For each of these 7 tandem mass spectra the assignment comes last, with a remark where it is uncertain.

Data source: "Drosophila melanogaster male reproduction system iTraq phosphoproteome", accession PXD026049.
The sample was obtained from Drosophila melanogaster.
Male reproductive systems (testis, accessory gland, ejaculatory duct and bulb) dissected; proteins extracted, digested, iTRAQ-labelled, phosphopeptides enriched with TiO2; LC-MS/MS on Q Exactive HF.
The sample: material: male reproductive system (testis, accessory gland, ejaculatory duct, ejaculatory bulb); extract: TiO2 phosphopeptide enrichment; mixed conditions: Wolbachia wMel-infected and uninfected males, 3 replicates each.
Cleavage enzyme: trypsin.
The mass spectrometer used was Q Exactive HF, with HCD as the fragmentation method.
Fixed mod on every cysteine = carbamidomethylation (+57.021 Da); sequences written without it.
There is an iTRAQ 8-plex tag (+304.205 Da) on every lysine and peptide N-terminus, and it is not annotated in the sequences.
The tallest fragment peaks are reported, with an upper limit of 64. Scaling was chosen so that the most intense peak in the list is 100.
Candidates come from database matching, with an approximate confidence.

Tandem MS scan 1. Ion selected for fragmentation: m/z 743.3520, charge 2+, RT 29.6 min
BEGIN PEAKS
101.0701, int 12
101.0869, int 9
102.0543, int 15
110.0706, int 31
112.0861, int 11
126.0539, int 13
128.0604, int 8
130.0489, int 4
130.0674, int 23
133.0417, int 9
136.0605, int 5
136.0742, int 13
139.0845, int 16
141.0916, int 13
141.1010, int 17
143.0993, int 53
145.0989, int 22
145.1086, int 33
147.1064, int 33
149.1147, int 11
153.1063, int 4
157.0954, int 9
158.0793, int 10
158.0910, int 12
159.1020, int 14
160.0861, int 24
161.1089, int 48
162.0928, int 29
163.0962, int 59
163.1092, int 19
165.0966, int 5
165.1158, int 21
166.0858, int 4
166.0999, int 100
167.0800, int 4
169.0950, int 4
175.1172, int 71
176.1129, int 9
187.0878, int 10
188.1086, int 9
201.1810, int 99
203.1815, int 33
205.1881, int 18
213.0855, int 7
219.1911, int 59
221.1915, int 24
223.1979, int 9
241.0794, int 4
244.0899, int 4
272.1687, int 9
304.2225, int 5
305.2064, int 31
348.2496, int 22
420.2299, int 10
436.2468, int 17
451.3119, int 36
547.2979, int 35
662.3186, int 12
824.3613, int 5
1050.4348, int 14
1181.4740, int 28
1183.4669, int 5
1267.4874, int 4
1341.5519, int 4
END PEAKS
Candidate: MGESDDCIVR
P(correct): 90%
Fragment ions: 175.1172 y1; 547.2979 y4; 305.2064 tag ion; 436.2468 b1; 102.0543 immonium E; 1050.4348 y9; 158.0910 y1-NH3; 662.3186 y5; 112.0861 immonium R-NH3; 133.0417 immonium C(cam); 824.3613 b5

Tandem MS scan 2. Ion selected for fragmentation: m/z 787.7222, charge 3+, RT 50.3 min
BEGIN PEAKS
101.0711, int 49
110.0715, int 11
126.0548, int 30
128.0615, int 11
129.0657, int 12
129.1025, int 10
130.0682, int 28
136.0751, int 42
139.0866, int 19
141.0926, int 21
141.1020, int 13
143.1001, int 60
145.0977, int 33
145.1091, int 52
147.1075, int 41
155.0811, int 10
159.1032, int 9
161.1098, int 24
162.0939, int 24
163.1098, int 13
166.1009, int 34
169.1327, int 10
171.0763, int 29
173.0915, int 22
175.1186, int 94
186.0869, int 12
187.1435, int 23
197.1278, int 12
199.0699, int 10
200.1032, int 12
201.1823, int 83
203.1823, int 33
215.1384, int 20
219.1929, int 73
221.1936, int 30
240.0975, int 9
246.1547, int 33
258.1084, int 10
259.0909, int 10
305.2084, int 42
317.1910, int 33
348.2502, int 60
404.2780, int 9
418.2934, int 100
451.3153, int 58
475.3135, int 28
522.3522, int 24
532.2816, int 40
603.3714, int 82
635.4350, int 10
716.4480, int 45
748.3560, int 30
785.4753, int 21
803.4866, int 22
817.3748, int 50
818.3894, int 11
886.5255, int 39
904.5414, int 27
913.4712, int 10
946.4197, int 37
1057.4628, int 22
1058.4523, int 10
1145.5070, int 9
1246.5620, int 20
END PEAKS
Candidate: IGQLSTITAQES(ph)SESQAAR
P(correct): 90%
Runners-up: IGQLSTITAQESS(ph)ESQAAR (10%)
These differ only in where the modification sits.
Fragment ions (first sequence): 418.2934 b1; 175.1186 y1; 603.3714 b3; 817.3748 y8-H3PO4; 101.0711 immonium Q; 716.4480 b4; 305.2084 tag ion; 532.2816 y5; 886.5255 b6-H2O; 946.4197 y9-H3PO4; 246.1547 y2; 317.1910 y3; 748.3560 y7; 475.3135 b2; 904.5414 b6; 803.4866 b5; 785.4753 b5-H2O; 1246.5620 y12-H3PO4; 159.1032 y3^2; 1145.5070 y11-H3PO4

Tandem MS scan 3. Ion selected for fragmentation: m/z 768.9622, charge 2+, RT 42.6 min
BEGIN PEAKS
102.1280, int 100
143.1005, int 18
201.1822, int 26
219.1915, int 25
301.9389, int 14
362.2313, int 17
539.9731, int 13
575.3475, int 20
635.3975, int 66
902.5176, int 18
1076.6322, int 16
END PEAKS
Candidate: GVNVLDPSK
P(correct): 99%
Fragment ions: 635.3975 y3; 902.5176 b6; 362.2313 b1

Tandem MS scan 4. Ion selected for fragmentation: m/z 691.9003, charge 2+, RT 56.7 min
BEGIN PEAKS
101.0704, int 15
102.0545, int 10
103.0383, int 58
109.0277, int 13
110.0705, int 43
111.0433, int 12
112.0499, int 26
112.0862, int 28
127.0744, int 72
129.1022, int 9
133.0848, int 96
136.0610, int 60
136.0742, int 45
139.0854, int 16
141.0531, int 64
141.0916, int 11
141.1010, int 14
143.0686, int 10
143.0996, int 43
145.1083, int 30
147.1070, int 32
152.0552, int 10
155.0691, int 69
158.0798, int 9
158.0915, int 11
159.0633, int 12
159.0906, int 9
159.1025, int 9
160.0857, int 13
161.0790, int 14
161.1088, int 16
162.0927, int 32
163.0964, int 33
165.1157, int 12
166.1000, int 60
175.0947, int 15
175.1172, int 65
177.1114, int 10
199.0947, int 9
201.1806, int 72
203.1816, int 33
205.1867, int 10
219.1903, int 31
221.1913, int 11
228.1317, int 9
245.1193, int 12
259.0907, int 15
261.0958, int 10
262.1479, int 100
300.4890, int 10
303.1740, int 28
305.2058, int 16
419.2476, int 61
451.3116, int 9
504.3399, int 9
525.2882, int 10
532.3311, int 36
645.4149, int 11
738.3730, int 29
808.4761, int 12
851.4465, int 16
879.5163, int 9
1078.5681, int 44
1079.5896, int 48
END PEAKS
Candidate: NLIYALESR
P(correct): 99%
Fragment ions: 262.1479 y2; 175.1172 y1; 419.2476 b1; 136.0742 immonium Y; 532.3311 b2; 738.3730 y6; 112.0862 immonium R-NH3; 305.2058 tag ion; 851.4465 y7; 245.1193 y2-NH3; 808.4761 b4; 645.4149 b3; 158.0915 y1-NH3; 102.0545 immonium E; 504.3399 a2; 879.5163 b5

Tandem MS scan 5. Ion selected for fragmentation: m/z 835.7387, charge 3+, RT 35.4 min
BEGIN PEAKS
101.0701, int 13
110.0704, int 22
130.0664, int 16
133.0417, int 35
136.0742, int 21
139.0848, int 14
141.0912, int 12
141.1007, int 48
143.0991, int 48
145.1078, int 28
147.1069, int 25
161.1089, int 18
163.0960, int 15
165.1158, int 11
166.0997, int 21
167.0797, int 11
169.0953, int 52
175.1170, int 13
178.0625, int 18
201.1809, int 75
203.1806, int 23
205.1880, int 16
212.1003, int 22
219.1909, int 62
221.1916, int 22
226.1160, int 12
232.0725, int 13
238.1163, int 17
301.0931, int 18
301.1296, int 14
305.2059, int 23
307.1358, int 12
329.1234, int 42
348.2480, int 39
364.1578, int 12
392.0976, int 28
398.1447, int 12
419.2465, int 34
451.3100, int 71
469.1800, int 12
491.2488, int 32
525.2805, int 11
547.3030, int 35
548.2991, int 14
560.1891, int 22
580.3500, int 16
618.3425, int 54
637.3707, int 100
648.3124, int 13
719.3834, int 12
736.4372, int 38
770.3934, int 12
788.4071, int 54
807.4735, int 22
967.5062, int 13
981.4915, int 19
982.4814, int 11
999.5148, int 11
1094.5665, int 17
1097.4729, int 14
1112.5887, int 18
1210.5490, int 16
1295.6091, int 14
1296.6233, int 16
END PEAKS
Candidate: NQATS(ph)PNIPACCAVGEK
P(correct): 98%
Fragment ions: 637.3707 y3; 451.3100 y1; 618.3425 b3; 788.4071 b5-H3PO4; 329.1234 PAC internal; 736.4372 y4; 133.0417 immonium C(cam); 547.3030 b2; 419.2465 b1; 392.0976 ACC internal; 305.2059 tag ion; 807.4735 y5; 560.1891 PACCA internal; 1112.5887 b8-H3PO4; 580.3500 y2; 1296.6233 y9 isotope; 1210.5490 b8; 1097.4729 b7; 1295.6091 y9; 648.3124 y9^2; 101.0701 immonium Q; 967.5062 y6; 719.3834 b4

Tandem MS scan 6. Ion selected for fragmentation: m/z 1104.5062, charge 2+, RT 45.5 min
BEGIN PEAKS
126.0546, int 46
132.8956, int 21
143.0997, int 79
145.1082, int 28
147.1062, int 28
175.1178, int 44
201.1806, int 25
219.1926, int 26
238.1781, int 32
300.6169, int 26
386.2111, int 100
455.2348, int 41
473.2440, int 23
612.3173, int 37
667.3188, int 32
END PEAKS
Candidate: SGYFTHVM(ox)ISPDS(ph)PNR
P(correct): 80%
Fragment ions: 386.2111 y3; 175.1178 y1; 455.2348 y4-H3PO4; 612.3173 b3; 667.3188 y6-H3PO4

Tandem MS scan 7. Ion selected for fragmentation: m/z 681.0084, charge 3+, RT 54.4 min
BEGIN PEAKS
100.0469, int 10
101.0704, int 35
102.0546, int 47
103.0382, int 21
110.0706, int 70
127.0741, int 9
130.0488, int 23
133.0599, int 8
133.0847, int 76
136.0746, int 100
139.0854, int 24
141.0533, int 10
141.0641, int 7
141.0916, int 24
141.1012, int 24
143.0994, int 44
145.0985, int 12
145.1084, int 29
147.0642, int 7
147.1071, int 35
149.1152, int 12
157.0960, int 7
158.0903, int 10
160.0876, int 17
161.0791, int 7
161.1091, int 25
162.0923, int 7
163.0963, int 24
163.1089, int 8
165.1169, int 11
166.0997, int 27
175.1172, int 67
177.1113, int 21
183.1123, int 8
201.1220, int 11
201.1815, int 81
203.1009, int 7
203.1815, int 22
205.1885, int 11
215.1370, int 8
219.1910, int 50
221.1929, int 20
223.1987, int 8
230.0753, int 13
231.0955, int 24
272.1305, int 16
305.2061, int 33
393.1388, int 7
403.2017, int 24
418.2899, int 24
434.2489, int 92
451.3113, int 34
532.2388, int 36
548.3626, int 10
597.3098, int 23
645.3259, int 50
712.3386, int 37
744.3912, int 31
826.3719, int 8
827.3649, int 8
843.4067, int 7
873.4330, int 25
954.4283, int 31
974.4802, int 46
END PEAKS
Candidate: EYDNQLTEVIENNR
P(correct): 99%
Fragment ions: 136.0746 immonium Y; 434.2489 b1; 175.1172 y1; 645.3259 y5; 102.0546 immonium E; 974.4802 y8; 712.3386 b3; 532.2388 y4; 101.0704 immonium Q; 954.4283 b5; 744.3912 y6; 873.4330 y7; 403.2017 y3; 597.3098 b2; 272.1305 y2-NH3; 158.0903 y1-NH3; 826.3719 b4; 393.1388 YDN internal